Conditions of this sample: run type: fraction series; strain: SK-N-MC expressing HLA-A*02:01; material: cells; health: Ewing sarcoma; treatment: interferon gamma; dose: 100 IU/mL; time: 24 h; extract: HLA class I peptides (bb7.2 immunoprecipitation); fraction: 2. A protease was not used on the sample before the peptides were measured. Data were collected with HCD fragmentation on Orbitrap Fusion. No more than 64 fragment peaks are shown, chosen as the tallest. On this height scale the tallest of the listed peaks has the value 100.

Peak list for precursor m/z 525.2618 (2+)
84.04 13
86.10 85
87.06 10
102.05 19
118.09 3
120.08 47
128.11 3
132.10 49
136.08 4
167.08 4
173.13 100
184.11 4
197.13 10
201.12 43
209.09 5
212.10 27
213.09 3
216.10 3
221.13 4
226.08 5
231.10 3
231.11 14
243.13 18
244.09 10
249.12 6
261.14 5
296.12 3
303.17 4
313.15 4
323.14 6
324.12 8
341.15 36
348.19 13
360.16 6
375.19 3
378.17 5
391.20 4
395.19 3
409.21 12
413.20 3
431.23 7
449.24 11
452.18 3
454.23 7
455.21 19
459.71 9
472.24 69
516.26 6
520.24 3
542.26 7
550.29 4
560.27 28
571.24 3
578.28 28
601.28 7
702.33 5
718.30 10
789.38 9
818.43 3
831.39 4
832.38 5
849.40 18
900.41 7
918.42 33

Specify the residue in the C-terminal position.
L/I = leucine or isoleucine.

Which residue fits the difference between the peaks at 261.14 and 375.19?
The difference is 114.05, which corresponds to asparagine (N), residue mass 114.04.

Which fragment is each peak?
132.10 is y1 +I, 261.14 is y2 +E, 375.19 is y3 +N, 472.24 is y4 +P, 601.28 is y5 +E, 702.33 is y6 +T, 849.40 is y7 +F, 201.12 is b2 +SL, 348.19 is b3 +F, 449.24 is b4 +T, 578.28 is b5 +E, 789.38 is b7 +PN, 918.42 is b8 +E, 243.13 is y2-H2O, 454.23 is y4-H2O, 455.21 is y4-NH3, 831.39 is y7-H2O, 832.38 is y7-NH3, 431.23 is b4-H2O, 560.27 is b5-H2O, 900.41 is b8-H2O, 173.13 is a2, 550.29 is a5, 516.26 is p-H2O 2+, 184.11 is int(PN-CO), 212.10 is int(PN), 213.09 is int(TE-H2O), 216.10 is int(NE-CO), 221.13 is int(FT-CO), 226.08 is int(NE-H2O), 231.10 is int(TE), 231.11 is int(FT-H2O), 244.09 is int(NE), 249.12 is int(FT), 323.14 is int(EPN-H2O), 341.15 is int(EPN), 360.16 is int(FTE-H2O), 378.17 is int(FTE), 84.04 is imm E-H2O, 86.10 is imm L/I, 87.06 is imm N, 102.05 is imm E, 120.08 is imm F

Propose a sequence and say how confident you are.
SLFTEPNEI
Probability: 99%